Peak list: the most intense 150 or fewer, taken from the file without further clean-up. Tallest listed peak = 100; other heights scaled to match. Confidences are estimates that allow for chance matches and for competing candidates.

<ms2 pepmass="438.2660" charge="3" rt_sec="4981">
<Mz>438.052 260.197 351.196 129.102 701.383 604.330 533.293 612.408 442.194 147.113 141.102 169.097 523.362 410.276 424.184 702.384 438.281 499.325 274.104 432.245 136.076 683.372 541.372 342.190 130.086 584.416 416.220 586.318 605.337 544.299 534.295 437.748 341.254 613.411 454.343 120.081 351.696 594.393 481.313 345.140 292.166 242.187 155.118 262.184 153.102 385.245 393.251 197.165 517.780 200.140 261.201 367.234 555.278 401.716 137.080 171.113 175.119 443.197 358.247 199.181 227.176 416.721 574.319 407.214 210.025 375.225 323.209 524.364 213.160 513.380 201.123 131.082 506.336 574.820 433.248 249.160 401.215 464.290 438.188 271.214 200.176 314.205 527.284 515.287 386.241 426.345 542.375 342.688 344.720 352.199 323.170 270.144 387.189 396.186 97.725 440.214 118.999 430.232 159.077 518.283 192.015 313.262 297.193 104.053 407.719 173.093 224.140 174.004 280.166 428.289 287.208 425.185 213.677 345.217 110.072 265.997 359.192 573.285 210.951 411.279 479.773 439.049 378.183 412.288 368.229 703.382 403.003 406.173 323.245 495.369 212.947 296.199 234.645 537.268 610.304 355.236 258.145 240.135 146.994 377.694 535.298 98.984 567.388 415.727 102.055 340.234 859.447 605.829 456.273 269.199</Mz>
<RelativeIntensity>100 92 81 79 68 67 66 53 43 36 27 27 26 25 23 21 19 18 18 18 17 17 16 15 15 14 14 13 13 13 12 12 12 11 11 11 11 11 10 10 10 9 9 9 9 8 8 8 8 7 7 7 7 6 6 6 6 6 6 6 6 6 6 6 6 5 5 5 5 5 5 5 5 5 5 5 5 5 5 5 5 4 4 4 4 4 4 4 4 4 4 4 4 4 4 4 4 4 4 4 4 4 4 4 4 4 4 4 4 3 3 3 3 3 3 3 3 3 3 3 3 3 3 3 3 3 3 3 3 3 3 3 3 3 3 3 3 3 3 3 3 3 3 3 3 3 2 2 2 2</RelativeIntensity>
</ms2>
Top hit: KVLISAPATGDLK
ID confidence: 99%
Lower-ranked matches: nothing close
Elemental formula: C59H105N15O18
Theoretical neutral mass: 1311.7762 Da
Backbone bonds with an ion: 10 of 12
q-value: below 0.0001
Precursor neutral mass: 1311.776 Da
Order not shown by the fragments: K1-L3
Marked peaks: 260.197 [y2]; 351.196 [y7^2]; 129.102 [y1-H2O]; 701.383 [y7]; 604.330 [y6]; 533.293 [y5]; 612.408 [b6]; 442.194 [int(PATGD)]; 147.113 [y1]; 141.102 [int(AP-CO)]; 169.097 [int(AP)]; 523.362 [b5-H2O]; 702.384 [y7 isotope]; 274.104 [int(TGD)]; 432.245 [y4]; 683.372 [y7-H2O]; 541.372 [b5]; 342.190 [y7-H2O^2]; 130.086 [y1-NH3]; 584.416 [a6]; 586.318 [y6-H2O]; 605.337 [y6 isotope]; 534.295 [y5 isotope]; 341.254 [b3]; 613.411 [b6 isotope]; 454.343 [b4]; 351.696 [y7^2 isotope]; 594.393 [b6-H2O]; 345.140 [int(ATGD)]; 242.187 [y2-H2O]; 262.184 [b5-H2O^2]; 385.245 [int(LISA)]; 261.201 [y2 isotope]; 555.278 [int(PATGDL)]; 443.197 [int(PATGD) isotope]; 199.181 [int(LI-CO)]; 227.176 [int(LI)]; 375.225 [y3]; 524.364 [b5-H2O isotope]; 213.160 [int(VL)]; 513.380 [a5]; 201.123 [int(IS)]; 131.082 [int(SA-CO)]; 433.248 [y4 isotope]; 200.176 [a2]; 314.205 [int(LIS)]; 515.287 [y5-H2O]; 426.345 [a4]; 542.375 [b5 isotope]; 352.199 [y7^2 2nd isotope]; 270.144 [int(PAT)]; 387.189 [int(TGDL)]; 430.232 [y9^2]; 159.077 [int(SA)]; 313.262 [a3]; 173.093 [int(AT)]; 703.382 [y7 2nd isotope]; 323.245 [b3-H2O]; 296.199 [int(LIS-H2O)]; 355.236 [b7^2]; 258.145 [y5-H2O^2]; 240.135 [int(APA)]; 535.298 [y5 2nd isotope]; 859.447 [y9]

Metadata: Source species: Staphylococcus aureus. Sample conditions: material: cytoplasmic proteins; method: label-free nanoLC-MS/MS. Digest: trypsin.